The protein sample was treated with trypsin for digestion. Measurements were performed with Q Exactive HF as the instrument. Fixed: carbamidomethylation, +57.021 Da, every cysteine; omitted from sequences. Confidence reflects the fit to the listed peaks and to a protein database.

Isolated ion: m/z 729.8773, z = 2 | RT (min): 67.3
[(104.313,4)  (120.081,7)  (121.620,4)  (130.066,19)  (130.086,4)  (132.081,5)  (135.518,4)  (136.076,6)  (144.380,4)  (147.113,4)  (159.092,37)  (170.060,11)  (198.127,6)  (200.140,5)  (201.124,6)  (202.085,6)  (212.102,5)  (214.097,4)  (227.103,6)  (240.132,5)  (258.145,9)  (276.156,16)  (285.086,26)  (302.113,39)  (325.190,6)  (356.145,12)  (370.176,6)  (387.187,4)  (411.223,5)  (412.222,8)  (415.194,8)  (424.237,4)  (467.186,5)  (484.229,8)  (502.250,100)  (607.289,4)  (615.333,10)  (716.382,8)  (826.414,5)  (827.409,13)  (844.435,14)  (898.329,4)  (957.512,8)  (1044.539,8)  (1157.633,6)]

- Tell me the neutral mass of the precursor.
  Subtract 1.00728 from the m/z and multiply the result by 2: 1457.740 Da.

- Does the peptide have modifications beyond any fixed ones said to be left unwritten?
  Nope.

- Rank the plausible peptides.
  WDLSIQTIPEEK, confident

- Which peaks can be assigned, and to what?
  y1-NH3 130.09
y1 147.11
immonium W 159.09
internal-LS 201.12
internal-PE 227.10
y2-H2O 258.15
y2 276.16
b2 302.11
internal-PEE 356.15
y3-H2O 387.19
b3 415.19
y4 502.25
y5 615.33
y6 716.38
b7-H2O 826.41
b8 957.51
y10 1157.63

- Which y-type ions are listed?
  y1, y2, y4, y5, y6 and y10.

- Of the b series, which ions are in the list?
  b2, b3 and b8.